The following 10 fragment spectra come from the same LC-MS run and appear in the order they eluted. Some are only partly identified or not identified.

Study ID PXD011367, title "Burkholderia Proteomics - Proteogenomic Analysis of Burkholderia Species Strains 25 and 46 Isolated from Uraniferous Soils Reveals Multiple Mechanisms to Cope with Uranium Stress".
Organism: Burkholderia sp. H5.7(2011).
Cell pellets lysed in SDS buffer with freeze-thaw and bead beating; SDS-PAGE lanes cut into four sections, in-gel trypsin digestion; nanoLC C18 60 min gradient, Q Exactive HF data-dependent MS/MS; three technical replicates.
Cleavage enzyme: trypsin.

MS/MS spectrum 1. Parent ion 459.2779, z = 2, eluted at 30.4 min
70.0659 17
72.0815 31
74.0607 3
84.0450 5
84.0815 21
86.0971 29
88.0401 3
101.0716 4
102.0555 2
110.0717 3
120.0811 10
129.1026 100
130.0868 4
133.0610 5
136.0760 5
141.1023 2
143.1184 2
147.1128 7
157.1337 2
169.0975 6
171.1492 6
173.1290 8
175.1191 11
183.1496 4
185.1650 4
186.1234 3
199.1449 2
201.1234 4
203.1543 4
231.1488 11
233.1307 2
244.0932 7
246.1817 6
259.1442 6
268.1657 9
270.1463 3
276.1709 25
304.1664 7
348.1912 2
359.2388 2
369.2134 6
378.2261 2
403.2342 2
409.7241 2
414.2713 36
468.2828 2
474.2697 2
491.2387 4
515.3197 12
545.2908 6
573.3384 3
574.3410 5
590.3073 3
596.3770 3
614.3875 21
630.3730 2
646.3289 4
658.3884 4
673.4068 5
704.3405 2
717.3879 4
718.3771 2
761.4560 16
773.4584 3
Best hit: (+57.02)-VFVTPAVK (85%); other (15%)
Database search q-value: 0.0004
Peak annotations:
70.0659 17 imm P
72.0815 31 imm V
74.0607 3 imm T
84.0450 5 none
84.0815 21 imm K-NH3
86.0971 29 none
88.0401 3 none
101.0716 4 none
102.0555 2 none
110.0717 3 none
120.0811 10 imm F
129.1026 100 a1
130.0868 4 y1-NH3
133.0610 5 none
136.0760 5 none
141.1023 2 PA-CO internal
143.1184 2 none
147.1128 7 y1
157.1337 2 none
169.0975 6 PA internal
171.1492 6 none
173.1290 8 VT-CO internal
175.1191 11 none
183.1496 4 none
185.1650 4 none
186.1234 3 none
199.1449 2 none
201.1234 4 VT internal
203.1543 4 none
231.1488 11 none
233.1307 2 none
244.0932 7 none
246.1817 6 y2
259.1442 6 none
268.1657 9 PAV internal
270.1463 3 TPA internal
276.1709 25 a2
304.1664 7 b2
348.1912 2 FVT internal
359.2388 2 none
369.2134 6 VTPA internal
378.2261 2 none
403.2342 2 b3
409.7241 2 none
414.2713 36 y4
468.2828 2 none
474.2697 2 none
491.2387 4 none
515.3197 12 y5
545.2908 6 none
573.3384 3 none
574.3410 5 none
590.3073 3 none
596.3770 3 y6-H2O
614.3875 21 y6
630.3730 2 none
646.3289 4 none
658.3884 4 none
673.4068 5 none
704.3405 2 none
717.3879 4 none
718.3771 2 none
761.4560 16 y7
773.4584 3 none

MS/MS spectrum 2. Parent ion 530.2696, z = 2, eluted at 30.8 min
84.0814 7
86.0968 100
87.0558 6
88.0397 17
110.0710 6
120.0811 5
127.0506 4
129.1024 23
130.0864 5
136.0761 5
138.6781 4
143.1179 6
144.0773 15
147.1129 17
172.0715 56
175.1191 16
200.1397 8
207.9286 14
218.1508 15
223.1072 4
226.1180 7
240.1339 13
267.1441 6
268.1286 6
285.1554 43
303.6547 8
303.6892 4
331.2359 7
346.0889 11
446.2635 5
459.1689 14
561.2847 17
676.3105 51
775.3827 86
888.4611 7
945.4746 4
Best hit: NGLVDDGLEK (99%)
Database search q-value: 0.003
From protein: Glutathione-binding protein GsiB (DF015_13920, A0AB74D7Q4)
Peptide ends: one end was not made by the enzyme
Peak annotations:
84.0814 7 imm K-NH3
86.0968 100 imm L/I
87.0558 6 a1
88.0397 17 imm D
110.0710 6 none
120.0811 5 none
127.0506 4 none
129.1024 23 y1-H2O
130.0864 5 y1-NH3
136.0761 5 none
138.6781 4 none
143.1179 6 none
144.0773 15 a2
147.1129 17 y1
172.0715 56 b2
175.1191 16 none
200.1397 8 none
207.9286 14 none
218.1508 15 none
223.1072 4 none
226.1180 7 none
240.1339 13 none
267.1441 6 b3-H2O
268.1286 6 b3-NH3
285.1554 43 b3
303.6547 8 none
303.6892 4 none
331.2359 7 none
346.0889 11 none
446.2635 5 y4
459.1689 14 none
561.2847 17 y5
676.3105 51 y6
775.3827 86 y7
888.4611 7 y8
945.4746 4 y9

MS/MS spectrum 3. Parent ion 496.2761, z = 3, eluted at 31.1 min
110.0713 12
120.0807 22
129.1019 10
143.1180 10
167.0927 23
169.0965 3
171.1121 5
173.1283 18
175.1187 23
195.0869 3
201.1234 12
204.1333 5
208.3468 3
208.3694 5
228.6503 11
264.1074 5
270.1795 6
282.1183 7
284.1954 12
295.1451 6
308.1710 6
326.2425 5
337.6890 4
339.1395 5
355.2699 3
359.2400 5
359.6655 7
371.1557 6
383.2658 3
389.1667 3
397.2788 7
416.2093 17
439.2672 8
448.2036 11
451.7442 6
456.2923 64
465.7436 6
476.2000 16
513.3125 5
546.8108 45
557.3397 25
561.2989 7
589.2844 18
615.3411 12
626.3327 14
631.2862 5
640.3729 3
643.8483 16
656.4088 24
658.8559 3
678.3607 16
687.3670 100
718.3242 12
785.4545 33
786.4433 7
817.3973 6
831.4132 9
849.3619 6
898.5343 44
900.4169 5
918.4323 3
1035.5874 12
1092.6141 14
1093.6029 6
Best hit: ISGHH(+57.02)LEVTPAIR (70%); other (30%)
Peak annotations:
110.0713 12 imm H
120.0807 22 none
129.1019 10 none
143.1180 10 none
167.0927 23 GH-CO internal
169.0965 3 PA internal
171.1121 5 none
173.1283 18 a2
175.1187 23 y1
195.0869 3 GH internal
201.1234 12 b2
204.1333 5 none
208.3468 3 none
208.3694 5 none
228.6503 11 y4++
264.1074 5 SGH-H2O internal
270.1795 6 none
282.1183 7 SGH internal
284.1954 12 none
295.1451 6 b5++
308.1710 6 H(+57.02)L internal
326.2425 5 none
337.6890 4 none
339.1395 5 none
355.2699 3 none
359.2400 5 y3
359.6655 7 none
371.1557 6 none
383.2658 3 none
389.1667 3 GHH(+57.02) internal
397.2788 7 none
416.2093 17 b7++
439.2672 8 y4-NH3
448.2036 11 none
451.7442 6 none
456.2923 64 y4
465.7436 6 b8++
476.2000 16 SGHH(+57.02) internal
513.3125 5 none
546.8108 45 y9++
557.3397 25 y5
561.2989 7 none
589.2844 18 b5
615.3411 12 y10++
626.3327 14 none
631.2862 5 none
640.3729 3 none
643.8483 16 y11++
656.4088 24 y6
658.8559 3 none
678.3607 16 y12-H2O++
687.3670 100 y12++
718.3242 12 none
785.4545 33 y7
786.4433 7 none
817.3973 6 none
831.4132 9 b7
849.3619 6 none
898.5343 44 y8
900.4169 5 none
918.4323 3 none
1035.5874 12 none
1092.6141 14 y9
1093.6029 6 none

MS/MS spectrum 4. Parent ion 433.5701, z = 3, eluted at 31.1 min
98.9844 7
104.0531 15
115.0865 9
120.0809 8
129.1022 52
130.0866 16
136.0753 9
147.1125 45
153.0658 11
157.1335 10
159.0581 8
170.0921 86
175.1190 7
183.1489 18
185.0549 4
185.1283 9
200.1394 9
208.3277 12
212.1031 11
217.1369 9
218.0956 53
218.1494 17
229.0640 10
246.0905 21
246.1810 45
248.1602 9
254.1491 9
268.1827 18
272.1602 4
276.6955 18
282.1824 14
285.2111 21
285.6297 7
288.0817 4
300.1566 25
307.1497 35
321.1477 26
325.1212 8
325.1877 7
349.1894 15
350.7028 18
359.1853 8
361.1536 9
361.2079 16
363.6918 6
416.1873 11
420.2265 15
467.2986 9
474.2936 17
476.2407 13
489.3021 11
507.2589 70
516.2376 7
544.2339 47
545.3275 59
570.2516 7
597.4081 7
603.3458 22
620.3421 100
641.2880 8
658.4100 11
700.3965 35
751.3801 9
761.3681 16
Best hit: DD(+57.02)KGAPIALDVK (30%); D(+57.02)DKGAPIALDVK (25%); (+57.02)-DDKGAPIALDVK (15%); other (30%)
Peak annotations, assuming the first:
98.9844 7 none
104.0531 15 none
115.0865 9 none
120.0809 8 none
129.1022 52 y1-H2O
130.0866 16 y1-NH3
136.0753 9 none
147.1125 45 y1
153.0658 11 none
157.1335 10 none
159.0581 8 none
170.0921 86 none
175.1190 7 none
183.1489 18 none
185.0549 4 none
185.1283 9 none
200.1394 9 none
208.3277 12 none
212.1031 11 none
217.1369 9 none
218.0956 53 none
218.1494 17 none
229.0640 10 none
246.0905 21 none
246.1810 45 y2
248.1602 9 none
254.1491 9 none
268.1827 18 none
272.1602 4 none
276.6955 18 none
282.1824 14 API internal
285.2111 21 none
285.6297 7 none
288.0817 4 b2
300.1566 25 ALD internal
307.1497 35 none
321.1477 26 b6++
325.1212 8 none
325.1877 7 none
349.1894 15 none
350.7028 18 none
359.1853 8 none
361.1536 9 none
361.2079 16 y3
363.6918 6 none
416.1873 11 none
420.2265 15 none
467.2986 9 none
474.2936 17 y4
476.2407 13 none
489.3021 11 none
507.2589 70 none
516.2376 7 a5
544.2339 47 b5
545.3275 59 y5
570.2516 7 none
597.4081 7 none
603.3458 22 none
620.3421 100 none
641.2880 8 b6
658.4100 11 y6
700.3965 35 none
751.3801 9 none
761.3681 16 none

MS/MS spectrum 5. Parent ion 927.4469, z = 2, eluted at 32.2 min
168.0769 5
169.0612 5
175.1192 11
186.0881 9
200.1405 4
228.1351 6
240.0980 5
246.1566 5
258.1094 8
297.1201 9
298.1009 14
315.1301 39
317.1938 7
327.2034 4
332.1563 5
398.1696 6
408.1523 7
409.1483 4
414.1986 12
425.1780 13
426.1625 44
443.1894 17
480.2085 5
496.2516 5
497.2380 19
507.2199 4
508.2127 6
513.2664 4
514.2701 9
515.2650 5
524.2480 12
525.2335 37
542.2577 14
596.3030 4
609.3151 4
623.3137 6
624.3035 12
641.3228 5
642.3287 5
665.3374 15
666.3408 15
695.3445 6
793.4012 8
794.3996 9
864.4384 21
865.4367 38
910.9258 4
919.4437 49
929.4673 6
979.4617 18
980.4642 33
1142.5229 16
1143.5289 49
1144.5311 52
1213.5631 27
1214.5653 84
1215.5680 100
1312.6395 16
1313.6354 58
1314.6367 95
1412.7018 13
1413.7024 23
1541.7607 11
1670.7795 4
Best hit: QGQ(+0.98)QVVAYDAQGGAYAAR (99%)
Peak annotations:
168.0769 5 b2-H2O
169.0612 5 b2-NH3
175.1192 11 y1
186.0881 9 b2
200.1405 4 none
228.1351 6 none
240.0980 5 none
246.1566 5 y2
258.1094 8 none
297.1201 9 b3-H2O
298.1009 14 b3-NH3
315.1301 39 b3
317.1938 7 y3
327.2034 4 QVV internal
332.1563 5 none
398.1696 6 none
408.1523 7 none
409.1483 4 none
414.1986 12 GQ(+0.98)QV internal
425.1780 13 b4-H2O
426.1625 44 b4-NH3
443.1894 17 b4
480.2085 5 none
496.2516 5 none
497.2380 19 none
507.2199 4 none
508.2127 6 none
513.2664 4 none
514.2701 9 none
515.2650 5 none
524.2480 12 b5-H2O
525.2335 37 b5-NH3
542.2577 14 b5
596.3030 4 none
609.3151 4 none
623.3137 6 b6-H2O
624.3035 12 b6-NH3
641.3228 5 b6
642.3287 5 none
665.3374 15 y7
666.3408 15 none
695.3445 6 none
793.4012 8 y8
794.3996 9 none
864.4384 21 y9
865.4367 38 none
910.9258 4 none
919.4437 49 none
929.4673 6 none
979.4617 18 y10
980.4642 33 none
1142.5229 16 y11
1143.5289 49 none
1144.5311 52 none
1213.5631 27 y12
1214.5653 84 none
1215.5680 100 none
1312.6395 16 y13
1313.6354 58 none
1314.6367 95 none
1412.7018 13 none
1413.7024 23 none
1541.7607 11 none
1670.7795 4 none

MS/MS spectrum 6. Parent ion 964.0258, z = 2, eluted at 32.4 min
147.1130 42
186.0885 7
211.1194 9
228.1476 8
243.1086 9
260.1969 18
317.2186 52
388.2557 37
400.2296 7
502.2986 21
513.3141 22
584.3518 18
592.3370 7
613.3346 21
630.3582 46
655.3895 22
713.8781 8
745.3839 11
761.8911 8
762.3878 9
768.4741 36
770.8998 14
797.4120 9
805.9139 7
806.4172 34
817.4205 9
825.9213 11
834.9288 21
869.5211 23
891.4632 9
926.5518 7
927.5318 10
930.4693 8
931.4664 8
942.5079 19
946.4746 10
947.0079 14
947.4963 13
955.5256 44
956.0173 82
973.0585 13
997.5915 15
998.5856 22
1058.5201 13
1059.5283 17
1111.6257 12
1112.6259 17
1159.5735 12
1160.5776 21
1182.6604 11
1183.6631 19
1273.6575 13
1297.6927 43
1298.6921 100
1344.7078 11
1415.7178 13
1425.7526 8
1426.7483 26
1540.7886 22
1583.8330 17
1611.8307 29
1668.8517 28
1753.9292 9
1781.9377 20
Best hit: unassigned

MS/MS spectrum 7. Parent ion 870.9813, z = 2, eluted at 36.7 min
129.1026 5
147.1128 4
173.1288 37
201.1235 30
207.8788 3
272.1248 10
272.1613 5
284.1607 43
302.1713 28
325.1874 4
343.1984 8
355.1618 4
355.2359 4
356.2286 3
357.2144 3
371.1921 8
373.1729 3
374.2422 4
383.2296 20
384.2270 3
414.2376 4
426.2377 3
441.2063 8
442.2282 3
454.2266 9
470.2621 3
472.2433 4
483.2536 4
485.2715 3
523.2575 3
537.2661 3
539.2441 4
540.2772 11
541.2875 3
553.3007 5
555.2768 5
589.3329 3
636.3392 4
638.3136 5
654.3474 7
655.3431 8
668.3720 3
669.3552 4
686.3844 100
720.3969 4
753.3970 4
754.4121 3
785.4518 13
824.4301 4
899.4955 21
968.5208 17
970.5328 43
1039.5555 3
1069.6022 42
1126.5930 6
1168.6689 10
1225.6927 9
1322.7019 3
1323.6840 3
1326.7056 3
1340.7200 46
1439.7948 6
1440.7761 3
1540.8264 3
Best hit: SITVN(+0.98)GVVANVPSQQVK (99%)
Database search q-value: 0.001
Peak annotations:
129.1026 5 y1-H2O
147.1128 4 y1
173.1288 37 a2
201.1235 30 b2
207.8788 3 none
272.1248 10 VN(+0.98)G internal
272.1613 5 none
284.1607 43 b3-H2O
302.1713 28 b3
325.1874 4 none
343.1984 8 none
355.1618 4 none
355.2359 4 none
356.2286 3 y3-H2O
357.2144 3 y3-NH3
371.1921 8 VN(+0.98)GV internal
373.1729 3 TVN(+0.98)G internal
374.2422 4 y3
383.2296 20 b4-H2O
384.2270 3 VVAN internal
414.2376 4 none
426.2377 3 none
441.2063 8 PSQQ internal
442.2282 3 none
454.2266 9 none
470.2621 3 none
472.2433 4 none
483.2536 4 none
485.2715 3 y4-NH3
523.2575 3 none
537.2661 3 none
539.2441 4 none
540.2772 11 PSQQV internal
541.2875 3 none
553.3007 5 none
555.2768 5 b6-H2O
589.3329 3 y5
636.3392 4 none
638.3136 5 none
654.3474 7 b7-H2O
655.3431 8 none
668.3720 3 y6-H2O
669.3552 4 y6-NH3
686.3844 100 y6
720.3969 4 y14++
753.3970 4 none
754.4121 3 none
785.4518 13 y7
824.4301 4 none
899.4955 21 y8
968.5208 17 none
970.5328 43 y9
1039.5555 3 none
1069.6022 42 y10
1126.5930 6 none
1168.6689 10 y11
1225.6927 9 y12
1322.7019 3 y13-H2O
1323.6840 3 y13-NH3
1326.7056 3 none
1340.7200 46 y13
1439.7948 6 y14
1440.7761 3 none
1540.8264 3 y15

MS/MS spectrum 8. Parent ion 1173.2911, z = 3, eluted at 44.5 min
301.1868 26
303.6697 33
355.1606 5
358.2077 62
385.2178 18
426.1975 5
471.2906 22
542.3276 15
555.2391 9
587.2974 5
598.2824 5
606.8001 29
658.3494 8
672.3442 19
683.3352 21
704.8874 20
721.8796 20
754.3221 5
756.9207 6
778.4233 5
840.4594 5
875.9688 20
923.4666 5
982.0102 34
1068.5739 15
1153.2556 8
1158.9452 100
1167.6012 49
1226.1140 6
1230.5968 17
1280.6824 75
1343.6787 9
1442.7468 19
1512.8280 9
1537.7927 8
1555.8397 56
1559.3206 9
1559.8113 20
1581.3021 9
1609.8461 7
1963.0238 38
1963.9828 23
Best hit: RLDQETK(+43.01)TASGIVIPDAAAEKPDQGEVLAIGPGK (25%); other (75%)
Peak annotations:
301.1868 26 y3
303.6697 33 none
355.1606 5 PDAA internal
358.2077 62 y4
385.2178 18 b3
426.1975 5 PDAAA internal
471.2906 22 y5
542.3276 15 y6
555.2391 9 PDAAAE internal
587.2974 5 b10++
598.2824 5 none
606.8001 29 b11-H2O++
658.3494 8 none
672.3442 19 b12++
683.3352 21 none
704.8874 20 y14++
721.8796 20 b13++
754.3221 5 none
756.9207 6 none
778.4233 5 b14++
840.4594 5 y17++
875.9688 20 y18++
923.4666 5 none
982.0102 34 y20++
1068.5739 15 none
1153.2556 8 none
1158.9452 100 none
1167.6012 49 precursor-NH3+++
1226.1140 6 none
1230.5968 17 b11
1280.6824 75 y13
1343.6787 9 b12
1442.7468 19 b13
1512.8280 9 none
1537.7927 8 y15
1555.8397 56 b14
1559.3206 9 none
1559.8113 20 none
1581.3021 9 none
1609.8461 7 none
1963.0238 38 y20
1963.9828 23 b19-NH3

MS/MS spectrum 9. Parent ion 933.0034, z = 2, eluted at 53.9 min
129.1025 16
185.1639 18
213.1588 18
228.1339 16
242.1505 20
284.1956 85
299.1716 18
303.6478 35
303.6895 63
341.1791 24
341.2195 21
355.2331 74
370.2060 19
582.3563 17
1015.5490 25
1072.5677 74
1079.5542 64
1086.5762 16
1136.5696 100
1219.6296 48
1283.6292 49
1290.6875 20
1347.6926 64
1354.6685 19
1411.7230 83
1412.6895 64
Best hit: no reliable match

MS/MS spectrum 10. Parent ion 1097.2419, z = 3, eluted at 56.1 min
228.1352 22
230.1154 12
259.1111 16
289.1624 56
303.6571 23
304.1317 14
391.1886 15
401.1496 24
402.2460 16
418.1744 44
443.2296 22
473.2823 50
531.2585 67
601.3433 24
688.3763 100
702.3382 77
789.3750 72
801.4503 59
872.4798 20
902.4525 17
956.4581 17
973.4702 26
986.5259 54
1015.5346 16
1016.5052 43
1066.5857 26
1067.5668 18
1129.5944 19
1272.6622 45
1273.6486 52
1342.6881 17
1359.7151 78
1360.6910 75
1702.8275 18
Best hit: (+43.01)-M(+15.99)LNINTNILSLSTQTNLSGTQNALSQAINR (40%); other (60%)
Peak annotations:
228.1352 22 LN internal
230.1154 12 TQ internal
259.1111 16 none
289.1624 56 y2
303.6571 23 none
304.1317 14 b2
391.1886 15 none
401.1496 24 b3-NH3
402.2460 16 y3
418.1744 44 b3
443.2296 22 none
473.2823 50 y4
531.2585 67 b4
601.3433 24 y5
688.3763 100 y6
702.3382 77 none
789.3750 72 none
801.4503 59 y7
872.4798 20 y8
902.4525 17 none
956.4581 17 b8-NH3
973.4702 26 b8
986.5259 54 y9
1015.5346 16 none
1016.5052 43 none
1066.5857 26 none
1067.5668 18 none
1129.5944 19 none
1272.6622 45 y12
1273.6486 52 none
1342.6881 17 y13-NH3
1359.7151 78 y13
1360.6910 75 none
1702.8275 18 none